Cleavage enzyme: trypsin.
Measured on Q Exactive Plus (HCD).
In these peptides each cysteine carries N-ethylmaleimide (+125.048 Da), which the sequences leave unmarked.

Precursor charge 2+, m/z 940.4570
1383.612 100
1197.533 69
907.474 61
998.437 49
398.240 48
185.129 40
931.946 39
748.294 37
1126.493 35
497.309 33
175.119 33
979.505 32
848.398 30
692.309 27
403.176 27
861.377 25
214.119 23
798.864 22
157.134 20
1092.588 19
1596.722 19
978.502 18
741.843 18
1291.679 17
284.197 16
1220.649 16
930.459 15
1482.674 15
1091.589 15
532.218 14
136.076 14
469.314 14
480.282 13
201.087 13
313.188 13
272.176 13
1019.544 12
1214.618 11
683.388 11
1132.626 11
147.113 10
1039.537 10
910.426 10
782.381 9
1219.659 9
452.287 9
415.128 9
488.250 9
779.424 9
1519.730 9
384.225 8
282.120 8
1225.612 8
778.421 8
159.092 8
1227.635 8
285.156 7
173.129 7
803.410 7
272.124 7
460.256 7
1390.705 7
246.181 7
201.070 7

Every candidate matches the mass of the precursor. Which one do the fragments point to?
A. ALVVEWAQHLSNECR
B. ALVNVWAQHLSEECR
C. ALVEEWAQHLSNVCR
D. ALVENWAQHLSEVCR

B, that is, ALVNVWAQHLSEECR.

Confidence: firm
Peak annotations: 1383.612 is y10, 1197.533 is y9, 998.437 is y7, 398.240 is b4, 185.129 is b2, 931.946 is precursor-NH3^2, 748.294 is y5, 1126.493 is y8, 497.309 is b5, 175.119 is y1, 848.398 is y13^2, 692.309 is y10^2, 403.176 is y2, 861.377 is y6, 214.119 is int. VN, 798.864 is y12^2, 157.134 is a2, 1596.722 is y12, 741.843 is y11^2, 284.197 is b3, 1482.674 is y11, 532.218 is y3, 469.314 is a5, 480.282 is b5-NH3, 313.188 is int. VNV, 1019.544 is b9, 683.388 is b6, 1132.626 is b10, 1219.659 is b11, 159.092 is imm. W
Probably co-isolated: AEASCAQLAELNNYVR (2+), giving 201.087 is b2, 272.124 is b3, 778.421 is y6, 978.502 is y8, 1091.589 is y9